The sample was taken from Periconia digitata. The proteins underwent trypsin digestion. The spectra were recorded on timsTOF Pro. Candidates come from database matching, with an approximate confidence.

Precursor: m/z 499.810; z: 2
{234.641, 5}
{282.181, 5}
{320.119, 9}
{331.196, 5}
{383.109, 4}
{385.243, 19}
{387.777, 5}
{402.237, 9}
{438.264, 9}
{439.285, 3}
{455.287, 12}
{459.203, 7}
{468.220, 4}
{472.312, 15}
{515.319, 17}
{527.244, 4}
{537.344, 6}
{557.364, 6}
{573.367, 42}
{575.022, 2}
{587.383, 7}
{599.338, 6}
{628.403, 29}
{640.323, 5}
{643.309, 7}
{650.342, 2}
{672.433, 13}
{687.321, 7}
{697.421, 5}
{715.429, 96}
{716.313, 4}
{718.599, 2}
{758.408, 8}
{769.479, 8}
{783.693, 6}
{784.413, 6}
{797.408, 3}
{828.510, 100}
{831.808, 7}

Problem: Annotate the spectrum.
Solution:
- y3, 331.196
- y4, 402.237
- y5, 515.319
- y6, 628.403
- y7, 715.429
- y8, 828.510
- y7-H2O, 697.421
- y9-H2O++, 455.287
- LAP internal, 282.181
- SILA internal, 385.243

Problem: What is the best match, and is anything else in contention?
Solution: AVLSILAPSK, 99%

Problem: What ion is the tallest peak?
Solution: At m/z 828.510: y8, corresponding to the last 8 residues (LSILAPSK), charge 1+.

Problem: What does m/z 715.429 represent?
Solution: Ion y7 is the peak at m/z 715.429: the last 7 residues (SILAPSK), charge 1+.

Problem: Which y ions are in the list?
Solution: y3, y4, y5, y6, y7 and y8.